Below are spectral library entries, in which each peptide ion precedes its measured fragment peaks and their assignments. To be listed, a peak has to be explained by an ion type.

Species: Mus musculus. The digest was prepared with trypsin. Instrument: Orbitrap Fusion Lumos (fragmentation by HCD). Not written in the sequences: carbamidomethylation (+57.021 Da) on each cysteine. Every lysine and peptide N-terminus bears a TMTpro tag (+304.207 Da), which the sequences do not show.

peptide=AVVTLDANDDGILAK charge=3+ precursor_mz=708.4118
230.077:6% [internal ND]
305.214:13% [cleaved tag]
330.167:20% [internal TLD]
376.251:10% [b1]
394.764:8% [y5-NH3 2+]
402.125:9% [internal NDDG]
416.142:6% [internal DAND]
451.320:78% [y1]
475.320:33% [b2]
522.358:76% [y2]
574.389:68% [b3]
635.442:100% [y3]
657.425:16% [b4-H2O]
675.438:37% [b4]
770.511:11% [b5-H2O]
788.517:20% [b5]
903.549:45% [b6]
974.588:17% [b7]
1375.699:11% [b11]
P(correct): 0.99

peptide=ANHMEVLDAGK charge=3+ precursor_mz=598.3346
104.053:6% [immonium M]
110.071:17% [immonium H]
201.124:1% [internal EV-CO]
229.118:2% [internal EV]
233.095:1% [internal ME-CO]
261.090:5% [internal ME]
305.214:3% [cleaved tag]
305.667:3% [b3-NH3 2+]
314.180:67% [b3 2+]
360.159:3% [internal MEV]
371.186:2% [b4-NH3 2+]
376.251:4% [b1]
379.701:26% [b4 2+]
398.152:1% [internal HME]
435.216:1% [b5-H2O 2+]
435.709:9% [b5-NH3 2+]
444.222:100% [b5 2+]
451.320:8% [y1]
462.299:2% [a2]
484.752:1% [b6-H2O 2+]
485.243:2% [b6-NH3 2+]
490.295:32% [b2]
493.756:22% [b6 2+]
508.342:25% [y2]
550.297:1% [b7 2+]
579.379:24% [y3]
607.812:8% [b8 2+]
610.328:3% [b3-NH3]
627.354:28% [b3]
676.393:1% [y4-H2O]
694.406:29% [y4]
758.393:3% [b4]
807.490:18% [y5]
887.438:3% [b5]
906.559:6% [y6]
986.515:1% [b6]
1017.595:1% [y7-H2O]
1035.602:4% [y7]
P(correct): 0.99

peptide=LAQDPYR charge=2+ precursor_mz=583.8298
158.092:2% [y1-NH3]
175.119:18% [y1]
305.215:7% [cleaved tag]
321.155:4% [y2-NH3]
390.305:2% [a1]
417.225:3% [y3-H2O]
418.208:8% [y3-NH3]
418.299:8% [b1]
435.235:100% [y3]
489.336:6% [b2]
617.396:5% [b3]
732.422:40% [b4]
749.357:2% [y6]
P(correct): 0.85

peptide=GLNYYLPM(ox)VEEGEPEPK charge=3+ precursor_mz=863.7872
102.055:5% [immonium E]
136.076:17% [immonium Y]
187.070:5% [internal EG]
199.108:8% [internal EP-CO]
227.102:13% [internal EP]
245.095:29% [internal PM(ox)]
274.691:9% [y2 2+]
305.215:17% [cleaved tag]
344.164:14% [internal PM(ox)V]
451.320:38% [y1]
475.319:8% [b2]
548.374:100% [y2]
589.364:13% [b3]
659.410:8% [y3-H2O]
724.431:12% [a4]
752.425:37% [b4]
774.469:46% [y4]
887.495:21% [a5]
915.489:67% [b5]
1028.574:55% [b6]
P(correct): 0.99

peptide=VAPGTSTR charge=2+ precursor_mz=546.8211
112.087:9% [immonium R-NH3]
158.092:23% [y1-NH3]
175.119:100% [y1]
259.140:21% [y2-NH3]
276.167:12% [y2]
305.215:23% [cleaved tag]
346.173:9% [y3-NH3]
363.200:8% [y3]
376.288:31% [a1]
404.283:83% [b1]
475.320:99% [b2]
537.816:31% [prec-H2O 2+]
538.303:8% [prec-NH3 2+]
601.295:46% [y6-NH3]
618.321:65% [y6]
629.395:22% [b4]
672.332:26% [y7-NH3]
689.357:66% [y7]
730.446:21% [b5]
799.460:9% [b6-H2O]
817.478:17% [b6]
P(correct): 0.99